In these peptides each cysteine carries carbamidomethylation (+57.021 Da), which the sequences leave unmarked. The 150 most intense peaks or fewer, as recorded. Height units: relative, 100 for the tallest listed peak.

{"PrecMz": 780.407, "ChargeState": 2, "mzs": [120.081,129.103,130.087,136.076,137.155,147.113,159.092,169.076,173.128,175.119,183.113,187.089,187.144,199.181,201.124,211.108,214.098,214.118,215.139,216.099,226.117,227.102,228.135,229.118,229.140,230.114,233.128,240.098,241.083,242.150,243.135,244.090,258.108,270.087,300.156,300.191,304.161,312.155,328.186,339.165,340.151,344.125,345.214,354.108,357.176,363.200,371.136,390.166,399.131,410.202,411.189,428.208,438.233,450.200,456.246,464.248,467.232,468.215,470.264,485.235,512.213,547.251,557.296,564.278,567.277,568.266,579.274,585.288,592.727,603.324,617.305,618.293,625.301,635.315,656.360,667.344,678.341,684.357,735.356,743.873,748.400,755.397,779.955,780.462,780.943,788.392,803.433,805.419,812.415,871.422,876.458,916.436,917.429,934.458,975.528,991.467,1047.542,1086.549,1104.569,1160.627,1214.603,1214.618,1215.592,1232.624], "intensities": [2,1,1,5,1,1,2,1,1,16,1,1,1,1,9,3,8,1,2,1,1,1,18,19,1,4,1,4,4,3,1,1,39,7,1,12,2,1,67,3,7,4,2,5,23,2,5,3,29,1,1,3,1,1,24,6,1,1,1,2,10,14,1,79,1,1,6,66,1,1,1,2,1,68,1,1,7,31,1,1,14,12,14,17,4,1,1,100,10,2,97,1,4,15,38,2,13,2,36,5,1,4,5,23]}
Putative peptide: (+27.99)-SIVQEVAGLAPYER
Est. probability: 85%
Modifications: formylation on the N-terminus | Chemical formula: C69H110N18O23 | Monoisotopic mass: 1558.7991 Da | From protein: 60S ribosomal protein L36 (SMACR_04580, A0A8S9A4U4) | Residues: 44-57 | Taxon: Sordaria macrospora | Observed mass: 1558.799 Da | Stretches of unproven order: S1-I2, P11-Y12
Peak labels: y(7) (805.419); y(8) (876.458); y(4) (564.278); y(5) (635.315); b(3) (328.186); b(5) (585.288); internal QE (258.108); y(9) (975.528); y(10) (1104.569); b(6) (684.357); b(4) (456.246); y(11) (1232.624); internal VQE (357.176); b(2) (229.118); internal VQ (228.135); y(1) (175.119); y(6) (748.400); y(4)-NH3 (547.251); a(3) (300.191); b(7) (755.397); b(8) (812.415); a(2) (201.124); y(11)-NH3 (1215.592); imm. Y (136.076); internal QE-H2O (240.098); y(11)-H2O (1214.618); internal QE-CO (230.114); b(2)-H2O (211.108); internal VQE-H2O (339.165); internal AGL (242.150); internal PYE (390.166); y(2) (304.161); y(5)-NH3 (618.293); y(10)-H2O (1086.549); b(5)-NH3 (568.266); internal VQ 13C (229.140); internal EVA (300.156); b(4)-H2O (438.233); b(5)-H2O (567.277); a(6) (656.360); a(5) (557.296); y(3)-NH3 (450.200); y(5)-H2O (617.305); y(7)-NH3 (788.392); internal IVQE (470.264)

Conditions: The sample was prepared from Sordaria macrospora. Sample details: material: mycelium; medium: biomalt maize medium (BMM), liquid; time: 3 days growth; extract: anti-TagRFP-T pulldown, in-gel tryptic digest. The digesting enzyme was trypsin. Run on Q Exactive HF. Where isotope peaks gave a fragment's charge, it was converted to its singly charged m/z.